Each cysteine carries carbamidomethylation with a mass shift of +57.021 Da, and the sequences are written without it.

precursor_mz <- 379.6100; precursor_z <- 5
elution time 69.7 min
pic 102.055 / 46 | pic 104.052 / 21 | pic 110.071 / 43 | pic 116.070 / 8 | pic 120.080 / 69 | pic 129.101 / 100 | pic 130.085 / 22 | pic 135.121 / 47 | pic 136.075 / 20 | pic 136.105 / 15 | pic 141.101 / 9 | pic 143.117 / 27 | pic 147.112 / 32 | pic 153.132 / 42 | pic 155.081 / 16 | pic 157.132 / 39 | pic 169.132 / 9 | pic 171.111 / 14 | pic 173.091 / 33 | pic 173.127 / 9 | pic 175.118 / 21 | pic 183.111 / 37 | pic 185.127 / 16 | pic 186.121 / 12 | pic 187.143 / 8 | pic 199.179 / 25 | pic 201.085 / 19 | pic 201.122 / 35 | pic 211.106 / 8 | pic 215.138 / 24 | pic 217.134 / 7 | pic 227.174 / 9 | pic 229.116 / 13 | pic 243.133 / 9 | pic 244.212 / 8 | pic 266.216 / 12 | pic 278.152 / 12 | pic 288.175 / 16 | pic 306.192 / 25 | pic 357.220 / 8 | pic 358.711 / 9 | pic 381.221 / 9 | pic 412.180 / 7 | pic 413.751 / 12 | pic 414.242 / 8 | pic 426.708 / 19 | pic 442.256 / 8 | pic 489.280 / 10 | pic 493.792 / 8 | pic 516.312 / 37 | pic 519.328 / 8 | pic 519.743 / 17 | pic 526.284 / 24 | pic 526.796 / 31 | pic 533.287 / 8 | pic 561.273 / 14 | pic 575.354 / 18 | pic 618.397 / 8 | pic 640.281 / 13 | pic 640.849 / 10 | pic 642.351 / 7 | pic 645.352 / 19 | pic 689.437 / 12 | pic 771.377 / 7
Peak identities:
147.11 → y1
278.15 → y2
519.33 → y4
618.40 → y5
689.44 → y6
413.75 → y7(2+)
526.80 → y9(2+)
640.85 → y11(2+)
489.28 → y13(3+)
201.09 → b2
129.10 → y1-18
130.09 → y1-17
173.09 → a2
102.06 → Imm-E
104.05 → Imm-M
110.07 → Imm-H
Candidate sequences:
1. AEVEGKDLPEHAVLKMK, highly likely
Theoretical neutral mass: 1893.0030 Da
Matched intensity: 33%
Bonds covered: 10 of 16
From protein: Heterogeneous nuclear ribonucleoprotein U (HNRNPU, Q00839)
Neutral mass: 1893.014 Da
Order not fixed by the main ion series: A1-E2, V3-E4, G5-K6, D7-L8, P9-E10, L14-K15

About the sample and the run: Species of origin: Homo sapiens. Digest: trypsin. For these spectra the fragmentation method was HCD.